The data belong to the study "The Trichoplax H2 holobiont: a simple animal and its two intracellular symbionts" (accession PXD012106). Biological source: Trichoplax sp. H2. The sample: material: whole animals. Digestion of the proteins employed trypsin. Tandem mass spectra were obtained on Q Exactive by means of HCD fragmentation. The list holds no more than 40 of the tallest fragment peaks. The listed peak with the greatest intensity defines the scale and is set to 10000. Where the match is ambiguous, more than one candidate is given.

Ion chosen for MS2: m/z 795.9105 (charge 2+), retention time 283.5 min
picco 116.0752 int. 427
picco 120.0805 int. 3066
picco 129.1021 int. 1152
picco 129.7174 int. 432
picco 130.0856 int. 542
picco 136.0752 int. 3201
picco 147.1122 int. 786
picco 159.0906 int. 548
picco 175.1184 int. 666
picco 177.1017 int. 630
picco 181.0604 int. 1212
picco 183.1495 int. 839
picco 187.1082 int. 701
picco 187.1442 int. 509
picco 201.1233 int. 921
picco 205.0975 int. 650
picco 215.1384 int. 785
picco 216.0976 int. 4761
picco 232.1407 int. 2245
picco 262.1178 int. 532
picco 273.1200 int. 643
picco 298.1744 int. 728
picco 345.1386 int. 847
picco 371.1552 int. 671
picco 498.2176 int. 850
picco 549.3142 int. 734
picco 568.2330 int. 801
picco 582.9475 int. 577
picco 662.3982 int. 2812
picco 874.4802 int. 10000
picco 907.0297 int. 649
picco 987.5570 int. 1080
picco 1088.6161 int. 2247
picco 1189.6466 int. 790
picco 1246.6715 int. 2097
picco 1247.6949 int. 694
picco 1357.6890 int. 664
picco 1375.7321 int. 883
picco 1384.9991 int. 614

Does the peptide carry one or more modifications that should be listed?
No modifications to list.

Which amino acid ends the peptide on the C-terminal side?
The residue is arginine (R).

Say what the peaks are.
  120.0805 imm. F
  175.1184 y1
  177.1017 int(FG-CO)
  187.1442 int(TL-CO)
  205.0975 int(FG)
  215.1384 int(TL)
  216.0976 b2
  232.1407 y2
  345.1386 b3
  549.3142 y5
  662.3982 y6
  874.4802 y8
  987.5570 y9
  1088.6161 y10
  1189.6466 y11
  1246.6715 y12
  1357.6890 y13-H2O
  1375.7321 y13

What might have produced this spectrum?
SQEGTTLPDIFGIGR (almost certain, 99%)

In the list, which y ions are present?
y1, y2, y5, y6, y8, y9, y10, y11, y12 and y13.